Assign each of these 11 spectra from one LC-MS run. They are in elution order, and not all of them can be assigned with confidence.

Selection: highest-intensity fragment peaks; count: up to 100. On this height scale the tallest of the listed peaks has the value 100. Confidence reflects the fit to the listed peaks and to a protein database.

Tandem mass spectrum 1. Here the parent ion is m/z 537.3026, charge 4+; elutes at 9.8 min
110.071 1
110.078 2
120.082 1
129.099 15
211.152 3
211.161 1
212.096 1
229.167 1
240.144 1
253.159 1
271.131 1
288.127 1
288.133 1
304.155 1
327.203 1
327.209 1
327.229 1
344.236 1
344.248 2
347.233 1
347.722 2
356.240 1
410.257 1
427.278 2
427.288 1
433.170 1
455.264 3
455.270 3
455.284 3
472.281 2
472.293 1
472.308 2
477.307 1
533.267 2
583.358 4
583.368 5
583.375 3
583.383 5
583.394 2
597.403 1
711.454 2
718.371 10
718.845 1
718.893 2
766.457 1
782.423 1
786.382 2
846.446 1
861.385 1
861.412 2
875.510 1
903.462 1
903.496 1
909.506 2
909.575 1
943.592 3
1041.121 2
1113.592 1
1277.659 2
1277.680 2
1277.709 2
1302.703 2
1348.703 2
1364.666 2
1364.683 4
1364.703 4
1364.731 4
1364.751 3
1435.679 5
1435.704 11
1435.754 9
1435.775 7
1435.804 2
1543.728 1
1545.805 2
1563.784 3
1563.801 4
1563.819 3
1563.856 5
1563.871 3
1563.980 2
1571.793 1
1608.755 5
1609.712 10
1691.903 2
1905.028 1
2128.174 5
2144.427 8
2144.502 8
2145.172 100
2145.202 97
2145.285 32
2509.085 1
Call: RVAQKKASFLRAQERAAES, high
Mods: none
Bonds covered: 8 of 18
Species: Homo sapiens
Peak annotations:
120.082	b2-NH3²⁺
288.127	y3-H2O
327.209	b3
347.233	b6-H2O²⁺
347.722	b6-NH3²⁺
356.240	b6²⁺
427.278	a4
455.270	b4
533.267	y5
583.368	b5
711.454	b6
718.371	y13²⁺
782.423	y14²⁺
846.446	y15²⁺
861.412	y8
1113.592	y10-NH3
1277.659	y11
1364.683	y12
1435.704	y13
1545.805	y14-H2O
1563.819	y14
1691.903	y15

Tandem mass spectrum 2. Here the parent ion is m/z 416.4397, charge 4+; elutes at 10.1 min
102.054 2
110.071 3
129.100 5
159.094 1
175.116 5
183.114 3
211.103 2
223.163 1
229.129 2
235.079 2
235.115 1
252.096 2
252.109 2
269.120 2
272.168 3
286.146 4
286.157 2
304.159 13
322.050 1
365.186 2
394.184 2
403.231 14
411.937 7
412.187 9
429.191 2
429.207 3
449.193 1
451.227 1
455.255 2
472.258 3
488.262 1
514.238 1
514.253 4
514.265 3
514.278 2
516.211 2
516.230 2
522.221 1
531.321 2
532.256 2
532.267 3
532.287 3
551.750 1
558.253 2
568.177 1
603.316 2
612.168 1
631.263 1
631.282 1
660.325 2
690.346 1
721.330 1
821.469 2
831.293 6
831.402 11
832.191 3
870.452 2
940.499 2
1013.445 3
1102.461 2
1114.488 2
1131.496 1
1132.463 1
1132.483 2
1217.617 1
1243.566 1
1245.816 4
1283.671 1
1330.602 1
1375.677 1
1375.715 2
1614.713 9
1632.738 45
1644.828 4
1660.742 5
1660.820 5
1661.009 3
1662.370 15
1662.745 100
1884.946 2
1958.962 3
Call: SAVGNSSGSGQNEESPR, moderate
Peak annotations:
102.054	immonium E
175.116	y1
272.168	y2
411.937	parent-H2O⁴⁺
412.187	parent-NH3⁴⁺
429.207	b5
488.262	y4
516.230	b6
522.221	y10-NH3²⁺
1330.602	y13-H2O

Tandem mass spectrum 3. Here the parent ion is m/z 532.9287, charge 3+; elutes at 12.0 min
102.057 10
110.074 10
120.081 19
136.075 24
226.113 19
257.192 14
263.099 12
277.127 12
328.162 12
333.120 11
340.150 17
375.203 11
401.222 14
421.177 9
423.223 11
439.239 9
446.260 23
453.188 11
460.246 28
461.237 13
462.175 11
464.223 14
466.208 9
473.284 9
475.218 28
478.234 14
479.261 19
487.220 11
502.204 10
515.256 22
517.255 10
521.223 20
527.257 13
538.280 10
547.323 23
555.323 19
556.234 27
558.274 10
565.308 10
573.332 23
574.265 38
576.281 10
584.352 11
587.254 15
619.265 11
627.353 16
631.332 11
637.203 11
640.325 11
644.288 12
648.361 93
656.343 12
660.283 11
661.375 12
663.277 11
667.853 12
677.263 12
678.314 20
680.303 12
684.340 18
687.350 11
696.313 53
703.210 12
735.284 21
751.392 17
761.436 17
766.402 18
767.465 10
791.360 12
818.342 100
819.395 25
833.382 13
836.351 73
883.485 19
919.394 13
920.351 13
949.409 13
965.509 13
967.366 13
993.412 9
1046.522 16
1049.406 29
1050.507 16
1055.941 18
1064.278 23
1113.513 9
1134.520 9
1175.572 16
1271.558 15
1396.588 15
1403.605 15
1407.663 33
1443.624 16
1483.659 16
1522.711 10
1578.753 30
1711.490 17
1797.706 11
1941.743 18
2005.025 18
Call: FDKDGDGTITTKELG, very high
Mods: none
Bonds covered: 8 of 14
Species: Homo sapiens
Peak annotations:
102.057	immonium E
120.081	immonium F
263.099	b2
423.223	y8-NH3²⁺
446.260	y4
460.246	y9²⁺
466.208	b9-H2O²⁺
475.218	b9²⁺
527.257	parent-NH3³⁺
547.323	y5
576.281	b11²⁺
631.332	y6-NH3
640.325	b12²⁺
648.361	y6
660.283	b6-H2O
667.853	y13²⁺
696.313	b13-NH3²⁺
735.284	b7
761.436	y7
818.342	b8-H2O
836.351	b8
949.409	b9
1050.507	b10
1134.520	b11-NH3

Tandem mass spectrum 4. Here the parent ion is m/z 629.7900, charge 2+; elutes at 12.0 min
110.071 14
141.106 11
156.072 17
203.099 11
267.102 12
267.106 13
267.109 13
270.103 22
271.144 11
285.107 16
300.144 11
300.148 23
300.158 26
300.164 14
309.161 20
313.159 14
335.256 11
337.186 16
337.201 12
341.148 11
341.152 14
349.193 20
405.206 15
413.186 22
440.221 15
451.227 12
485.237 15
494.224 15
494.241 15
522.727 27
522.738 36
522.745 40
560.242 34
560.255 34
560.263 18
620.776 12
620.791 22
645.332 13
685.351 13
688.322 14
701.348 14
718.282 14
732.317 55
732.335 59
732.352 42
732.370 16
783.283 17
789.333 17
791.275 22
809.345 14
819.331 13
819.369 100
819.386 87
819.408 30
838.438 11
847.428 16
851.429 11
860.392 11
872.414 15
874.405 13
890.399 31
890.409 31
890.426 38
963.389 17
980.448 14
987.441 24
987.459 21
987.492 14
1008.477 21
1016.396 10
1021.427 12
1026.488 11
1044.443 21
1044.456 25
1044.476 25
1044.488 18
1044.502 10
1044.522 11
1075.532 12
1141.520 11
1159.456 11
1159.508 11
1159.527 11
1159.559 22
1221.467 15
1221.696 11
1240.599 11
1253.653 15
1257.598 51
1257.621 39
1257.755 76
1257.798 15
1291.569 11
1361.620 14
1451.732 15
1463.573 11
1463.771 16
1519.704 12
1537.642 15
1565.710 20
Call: VDGPASTAFQEH, very high
Mods: none
Bonds covered: 9 of 11
Species: Homo sapiens
Peak annotations:
110.071	immonium H
156.072	y1
267.109	y2-H2O
341.148	int. DGPA
413.186	y3
440.221	b5
485.237	y9-H2O²⁺
494.224	y9²⁺
522.738	y10²⁺
560.242	y4
620.776	parent-H2O²⁺
732.335	y6
819.369	y7
872.414	y8-H2O
890.399	y8
987.459	y9
1026.488	y10-H2O
1044.476	y10
1141.520	y11-H2O
1159.508	y11

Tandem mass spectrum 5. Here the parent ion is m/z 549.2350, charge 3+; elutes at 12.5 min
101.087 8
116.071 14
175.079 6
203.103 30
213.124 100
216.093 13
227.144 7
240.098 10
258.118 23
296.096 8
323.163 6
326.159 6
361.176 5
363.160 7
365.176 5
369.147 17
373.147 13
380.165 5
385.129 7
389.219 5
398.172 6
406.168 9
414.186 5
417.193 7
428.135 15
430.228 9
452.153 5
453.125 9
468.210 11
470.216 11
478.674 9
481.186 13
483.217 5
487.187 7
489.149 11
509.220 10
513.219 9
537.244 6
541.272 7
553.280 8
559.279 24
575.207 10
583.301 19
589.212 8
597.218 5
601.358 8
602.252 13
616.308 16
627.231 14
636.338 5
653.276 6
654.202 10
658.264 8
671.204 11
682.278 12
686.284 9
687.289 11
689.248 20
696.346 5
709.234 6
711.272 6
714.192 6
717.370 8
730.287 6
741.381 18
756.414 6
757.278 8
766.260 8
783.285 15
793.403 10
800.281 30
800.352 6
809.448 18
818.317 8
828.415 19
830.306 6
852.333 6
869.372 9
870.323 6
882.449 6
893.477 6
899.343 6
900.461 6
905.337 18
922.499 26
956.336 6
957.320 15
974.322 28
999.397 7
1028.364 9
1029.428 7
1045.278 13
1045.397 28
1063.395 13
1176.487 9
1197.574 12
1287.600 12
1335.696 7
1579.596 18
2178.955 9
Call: NEEDNSESSAIEQPP, very high
Mods: none
Bonds covered: 9 of 14
Species: Homo sapiens
Peak annotations:
116.071	y1
213.124	y2
216.093	a2
373.147	b3
468.210	y13³⁺
470.216	y4
583.301	y5
636.338	y6-H2O
671.204	b6-H2O
689.248	b6
741.381	y7
800.281	b7-H2O
818.317	b7
828.415	y8
905.337	b8
974.322	b9-H2O
1045.397	b10-H2O
1063.395	b10
1176.487	b11

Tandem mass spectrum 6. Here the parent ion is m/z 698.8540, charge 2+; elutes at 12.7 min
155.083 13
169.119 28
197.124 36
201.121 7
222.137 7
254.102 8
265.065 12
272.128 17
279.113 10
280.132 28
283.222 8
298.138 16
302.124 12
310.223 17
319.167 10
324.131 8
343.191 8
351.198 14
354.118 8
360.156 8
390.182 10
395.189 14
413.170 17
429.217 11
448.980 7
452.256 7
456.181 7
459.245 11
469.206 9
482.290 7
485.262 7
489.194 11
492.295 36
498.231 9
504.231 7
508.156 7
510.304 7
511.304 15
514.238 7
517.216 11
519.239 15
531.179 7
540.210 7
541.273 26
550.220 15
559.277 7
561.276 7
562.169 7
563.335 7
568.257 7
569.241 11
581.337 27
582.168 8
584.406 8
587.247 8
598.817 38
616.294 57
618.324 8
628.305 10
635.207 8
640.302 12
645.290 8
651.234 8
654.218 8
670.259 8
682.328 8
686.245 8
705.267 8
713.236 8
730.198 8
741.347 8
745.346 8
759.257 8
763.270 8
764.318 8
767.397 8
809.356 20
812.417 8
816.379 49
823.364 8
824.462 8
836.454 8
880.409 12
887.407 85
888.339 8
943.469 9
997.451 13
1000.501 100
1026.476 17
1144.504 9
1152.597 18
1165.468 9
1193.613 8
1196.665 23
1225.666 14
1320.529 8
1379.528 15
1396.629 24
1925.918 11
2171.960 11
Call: EAPVLAAEPEADKG, very high
Mods: none
Bonds covered: 10 of 13
Species: Homo sapiens
Peak annotations:
272.128	int. AAE
280.132	b3-H2O
298.138	b3
302.124	y3-NH3
319.167	y3
413.170	int. PEAD
492.295	b5-H2O
510.304	b5
519.239	y5
541.273	y11-H2O²⁺
563.335	b6-H2O
581.337	b6
598.817	y12²⁺
616.294	y6
745.346	y7
816.379	y8
887.407	y9
1000.501	y10
1193.613	b12
1196.665	y12

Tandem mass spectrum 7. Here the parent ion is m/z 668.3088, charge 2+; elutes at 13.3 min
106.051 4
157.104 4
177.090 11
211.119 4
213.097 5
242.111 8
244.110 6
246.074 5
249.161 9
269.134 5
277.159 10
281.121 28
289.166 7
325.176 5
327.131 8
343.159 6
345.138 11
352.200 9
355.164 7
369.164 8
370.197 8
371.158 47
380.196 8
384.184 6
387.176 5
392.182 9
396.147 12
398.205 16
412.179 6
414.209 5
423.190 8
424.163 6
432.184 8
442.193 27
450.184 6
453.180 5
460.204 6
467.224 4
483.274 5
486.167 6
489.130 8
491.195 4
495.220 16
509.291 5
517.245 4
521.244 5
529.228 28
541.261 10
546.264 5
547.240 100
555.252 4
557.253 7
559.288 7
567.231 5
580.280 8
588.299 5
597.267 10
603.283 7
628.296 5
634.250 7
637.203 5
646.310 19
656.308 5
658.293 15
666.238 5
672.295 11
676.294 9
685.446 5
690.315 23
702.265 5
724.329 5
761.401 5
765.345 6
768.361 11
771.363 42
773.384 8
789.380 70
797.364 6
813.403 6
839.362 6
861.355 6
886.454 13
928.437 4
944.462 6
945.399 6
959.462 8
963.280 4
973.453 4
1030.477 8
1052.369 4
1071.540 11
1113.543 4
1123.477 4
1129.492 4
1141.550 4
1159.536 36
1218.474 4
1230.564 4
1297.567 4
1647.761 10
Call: IYDPGGSVPSGEAS, very high
Mods: none
Bonds covered: 11 of 13
Species: Homo sapiens
Peak annotations:
106.051	y1
177.090	y2
242.111	int. PSG
249.161	a2
277.159	b2
327.131	int. DPGG
345.138	y4-H2O
371.158	int. PSGE
392.182	b3
398.205	int. PGGSV
432.184	y5-H2O
442.193	int. PSGEA
450.184	y5
529.228	y6-H2O
546.264	b5
547.240	y6
603.283	b6
628.296	y7-H2O
646.310	y7
672.295	b7-H2O
690.315	b7
771.363	b8-H2O
789.380	b8
886.454	b9
944.462	y11
973.453	b10
1030.477	b11
1141.550	b12-H2O
1159.536	b12
1230.564	b13

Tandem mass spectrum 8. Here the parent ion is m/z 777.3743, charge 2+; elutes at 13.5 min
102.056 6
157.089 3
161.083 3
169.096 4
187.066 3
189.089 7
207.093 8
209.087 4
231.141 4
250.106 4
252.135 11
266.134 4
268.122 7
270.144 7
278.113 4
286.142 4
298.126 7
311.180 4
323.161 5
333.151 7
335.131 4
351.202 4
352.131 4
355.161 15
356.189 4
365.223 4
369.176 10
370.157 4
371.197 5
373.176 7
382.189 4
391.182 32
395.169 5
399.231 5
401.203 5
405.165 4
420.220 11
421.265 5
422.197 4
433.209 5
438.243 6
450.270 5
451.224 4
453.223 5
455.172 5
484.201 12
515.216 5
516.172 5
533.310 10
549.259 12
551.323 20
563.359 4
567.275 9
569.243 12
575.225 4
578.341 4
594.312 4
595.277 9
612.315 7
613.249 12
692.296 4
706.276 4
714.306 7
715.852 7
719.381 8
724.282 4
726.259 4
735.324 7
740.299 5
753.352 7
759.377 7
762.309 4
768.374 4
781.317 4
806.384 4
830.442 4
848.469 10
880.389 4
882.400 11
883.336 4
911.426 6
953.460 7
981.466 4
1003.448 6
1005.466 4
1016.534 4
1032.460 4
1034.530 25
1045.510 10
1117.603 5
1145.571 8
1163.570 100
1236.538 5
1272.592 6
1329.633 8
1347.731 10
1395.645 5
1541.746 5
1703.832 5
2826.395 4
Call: LPAPATPAEGEEPSTS, very high
Mods: none
Bonds covered: 8 of 15
Species: Homo sapiens
Peak annotations:
102.056	immonium E
189.089	y2-H2O
207.093	y2
252.135	int. PAT-H2O
270.144	int. PAT
286.142	int. PST
355.161	int. PAEG
373.176	y4-H2O
391.182	y4
438.243	int. PAPAT
450.270	b5
484.201	int. PAEGE
533.310	b6-H2O
551.323	b6
567.275	int. PATPAE
613.249	int. PAEGEE
706.276	y7
719.381	b8
768.374	parent-H2O²⁺
830.442	b9-H2O
848.469	b9
1003.448	y10
1016.534	b11-H2O
1034.530	b11
1145.571	b12-H2O
1163.570	b12
1272.592	y13
1329.633	b14-H2O

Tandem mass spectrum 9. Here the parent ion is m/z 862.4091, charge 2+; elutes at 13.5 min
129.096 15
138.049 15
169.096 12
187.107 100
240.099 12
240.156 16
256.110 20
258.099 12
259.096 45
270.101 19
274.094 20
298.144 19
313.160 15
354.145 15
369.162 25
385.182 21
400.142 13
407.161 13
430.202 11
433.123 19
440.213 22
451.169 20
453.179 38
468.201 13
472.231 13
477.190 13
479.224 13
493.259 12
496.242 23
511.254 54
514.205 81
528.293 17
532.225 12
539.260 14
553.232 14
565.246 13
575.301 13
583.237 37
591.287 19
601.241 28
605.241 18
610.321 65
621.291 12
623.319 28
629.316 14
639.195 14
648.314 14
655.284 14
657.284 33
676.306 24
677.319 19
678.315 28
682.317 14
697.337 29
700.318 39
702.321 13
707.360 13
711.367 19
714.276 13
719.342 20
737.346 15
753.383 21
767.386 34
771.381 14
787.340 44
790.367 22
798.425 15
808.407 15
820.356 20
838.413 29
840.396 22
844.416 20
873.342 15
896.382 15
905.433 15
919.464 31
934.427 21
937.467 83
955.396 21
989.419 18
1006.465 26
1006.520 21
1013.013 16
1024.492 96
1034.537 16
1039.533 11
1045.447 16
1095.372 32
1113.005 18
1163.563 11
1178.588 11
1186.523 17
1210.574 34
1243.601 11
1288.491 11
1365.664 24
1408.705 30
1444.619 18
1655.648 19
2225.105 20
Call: TPEPPSSAAVSPGTEEPA, high
Mods: none
Bonds covered: 7 of 17
Species: Homo sapiens
Peak annotations:
169.096	y2-H2O
187.107	y2
298.144	y3-H2O
440.213	int. PPSSA
511.254	int. PPSSAA
591.287	b6-H2O
678.315	b7-H2O
682.317	y7-H2O
700.318	y7
767.386	b8
787.340	y8
820.356	b9-H2O
838.413	b9
919.464	b10-H2O
937.467	b10
1006.465	b11-H2O
1024.492	b11
1178.588	b13
1408.705	b15

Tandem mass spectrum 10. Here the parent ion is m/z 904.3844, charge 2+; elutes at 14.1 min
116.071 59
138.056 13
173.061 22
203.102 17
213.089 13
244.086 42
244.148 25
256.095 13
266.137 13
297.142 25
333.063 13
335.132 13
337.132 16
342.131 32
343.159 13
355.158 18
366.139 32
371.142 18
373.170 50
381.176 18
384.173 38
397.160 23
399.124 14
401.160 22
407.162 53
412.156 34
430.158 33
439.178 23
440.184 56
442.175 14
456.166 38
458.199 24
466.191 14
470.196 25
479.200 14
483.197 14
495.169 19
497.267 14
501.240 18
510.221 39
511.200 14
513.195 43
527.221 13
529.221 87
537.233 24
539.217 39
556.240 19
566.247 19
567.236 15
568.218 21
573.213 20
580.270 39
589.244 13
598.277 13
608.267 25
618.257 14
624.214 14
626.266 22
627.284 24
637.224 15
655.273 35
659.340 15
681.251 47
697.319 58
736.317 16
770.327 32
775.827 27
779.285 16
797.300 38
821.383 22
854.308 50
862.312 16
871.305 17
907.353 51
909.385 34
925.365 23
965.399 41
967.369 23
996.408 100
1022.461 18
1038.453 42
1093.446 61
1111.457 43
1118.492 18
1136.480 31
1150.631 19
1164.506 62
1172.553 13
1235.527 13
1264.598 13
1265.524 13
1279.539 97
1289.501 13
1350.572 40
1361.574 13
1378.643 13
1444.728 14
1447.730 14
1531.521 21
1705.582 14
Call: DGAVDAPAPDEPEGGDGAAP, very high
Mods: none
Bonds covered: 10 of 19
Species: Homo sapiens
Peak annotations:
116.071	y1
173.061	b2
244.086	b3
342.131	int. PDE
343.159	b4
355.158	int. DAPA
381.176	int. PAPD
439.178	int. PDEP
440.184	b5-H2O
456.166	int. PEGGD
458.199	b5
510.221	int. PAPDE
511.200	b6-H2O
513.195	int. PEGGDG
529.221	b6
568.218	int. PDEPE
598.277	a7
608.267	b7-H2O
626.266	b7
655.273	y8-H2O
697.319	b8
770.327	y9
909.385	b10
996.408	y11-H2O
1038.453	b11
1093.446	y12-H2O
1111.457	y12
1164.506	y13-H2O
1279.539	y14
1350.572	y15

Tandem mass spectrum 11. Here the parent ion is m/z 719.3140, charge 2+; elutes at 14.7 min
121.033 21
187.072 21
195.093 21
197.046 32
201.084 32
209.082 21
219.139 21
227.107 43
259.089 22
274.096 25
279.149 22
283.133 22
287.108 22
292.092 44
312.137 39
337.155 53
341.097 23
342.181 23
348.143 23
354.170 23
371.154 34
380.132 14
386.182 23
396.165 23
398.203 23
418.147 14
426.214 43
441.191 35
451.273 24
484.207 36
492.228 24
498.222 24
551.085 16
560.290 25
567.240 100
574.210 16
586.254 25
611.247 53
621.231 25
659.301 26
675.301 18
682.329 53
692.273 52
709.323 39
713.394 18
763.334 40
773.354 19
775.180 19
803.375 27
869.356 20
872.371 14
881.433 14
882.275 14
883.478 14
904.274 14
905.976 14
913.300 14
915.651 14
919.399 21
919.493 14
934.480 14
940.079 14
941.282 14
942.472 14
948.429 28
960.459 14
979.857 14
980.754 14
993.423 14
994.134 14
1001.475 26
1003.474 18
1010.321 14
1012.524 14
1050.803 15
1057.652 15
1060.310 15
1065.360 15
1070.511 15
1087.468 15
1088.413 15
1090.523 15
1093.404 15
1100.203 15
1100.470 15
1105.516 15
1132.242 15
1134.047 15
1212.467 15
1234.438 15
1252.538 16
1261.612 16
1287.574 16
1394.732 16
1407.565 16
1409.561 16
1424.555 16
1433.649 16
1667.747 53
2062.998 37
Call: (-17.03)-QPEPGEAAAGGAAEEA, high
Mods: cyclisation to pyroglutamate on the N-terminus
Bonds covered: 8 of 15
Species: Homo sapiens
Peak annotations:
201.084	y2-H2O
348.143	y3
418.147	b4-NH3
492.228	b5
586.254	y7-H2O
621.231	b6
675.301	y8
692.273	b7
763.334	b8
948.429	b11
1001.475	b12-H2O
1003.474	y12
1090.523	b13
1100.470	y13

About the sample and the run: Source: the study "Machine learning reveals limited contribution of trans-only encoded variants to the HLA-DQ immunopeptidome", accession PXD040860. The sample was prepared from Homo sapiens. The sample: run type: fraction series; strain: IHW09031; material: HLA-homozygous B lymphoblastoid cells; medium: RPMI with 15% fetal bovine serum and sodium pyruvate; extract: HLA-DQ-bound peptides (SPVL3 antibody affinity eluate); fraction: RP-HPLC fraction 17. Peptides analyzed as is, no protease digest. Source instrument: TripleTOF 5600.